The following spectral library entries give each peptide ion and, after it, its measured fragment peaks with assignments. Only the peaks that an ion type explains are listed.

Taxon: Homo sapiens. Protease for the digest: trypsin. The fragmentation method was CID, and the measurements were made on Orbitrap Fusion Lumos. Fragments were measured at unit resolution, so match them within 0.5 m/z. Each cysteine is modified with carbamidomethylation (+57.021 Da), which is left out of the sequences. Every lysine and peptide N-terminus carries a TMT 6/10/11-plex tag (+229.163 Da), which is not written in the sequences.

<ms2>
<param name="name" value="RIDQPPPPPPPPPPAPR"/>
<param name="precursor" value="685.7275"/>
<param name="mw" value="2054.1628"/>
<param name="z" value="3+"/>
<peak_mz>307.7 317.7 366.4 414.9 420.3 463.4 469.0 512.0 517.5 560.4 566.0 609.1 614.5 634.4 654.0 657.6 663.1 721.5 724.4 731.4 732.4 742.4 743.5 828.5 829.5 839.5 840.5 892.7 925.6 926.5 936.6 1022.6 1023.6 1033.6 1034.6 1119.7 1120.6 1130.6 1216.6</peak_mz>
<int>14 4 7 17 12 29 57 45 100 27 94 62 95 12 47 47 20 7 7 23 8 36 11 43 21 9 6 8 54 28 10 32 17 12 6 10 9 7 11</int>
<ann>"b3++" "y6++" "y7++" "y8++" "b5++" "y9++" "b6++" "y10++" "b7++" "y11++" "b8++" "y12++" "b9++ or b3" "y6" "b10-H2O++" "y13++" "b10++" "y14++" "b4-H2O" "y7" "y7 M+1" "b4" "b4 M+1" "y8" "y8 M+1" "b5" "b5 M+1" "b15++" "y9" "y9 M+1" "b6" "y10" "y10 M+1" "b7" "b7 M+1" "y11" "y11 M+1" "b8" "y12"</ann>
</ms2>
How sure: firm, 99%

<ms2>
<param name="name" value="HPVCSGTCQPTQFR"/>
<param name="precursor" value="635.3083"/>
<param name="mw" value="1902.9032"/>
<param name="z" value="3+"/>
<peak_mz>322.2 324.7 362.2 367.2 405.7 450.3 468.7 475.8 484.7 510.2 519.3 555.8 563.4 591.3 619.9 629.1 648.3 649.3 662.4 671.3 723.4 760.4 769.5 776.4 777.5 783.0 791.8 810.4 865.4 867.5 936.4 937.4 968.5 1037.4 1094.5 1181.6 1256.5</peak_mz>
<int>7 11 13 13 4 5 8 18 18 4 7 15 29 4 27 67 100 10 8 16 6 6 13 24 4 11 16 8 11 5 21 4 9 6 6 7 6</int>
<ann>"y2" "y5++" "b4++" "b1" "b5++" "y3" "y7++" "b7-H2O++" "b7++" "y8-H2O++" "y8++" "b8-H2O++" "b3" "y10++" "b9-H2O++" "b9++" "y5" "y5 M+1" "y11-H2O++" "y11++" "b4" "y13-H2O++" "y13++" "y6" "y6 M+1" "b12-H2O++" "b12++" "b5" "b13++" "b6" "y7" "y7 M+1" "b7" "y8" "y9" "y10" "b9"</ann>
</ms2>
How sure: firm, 99%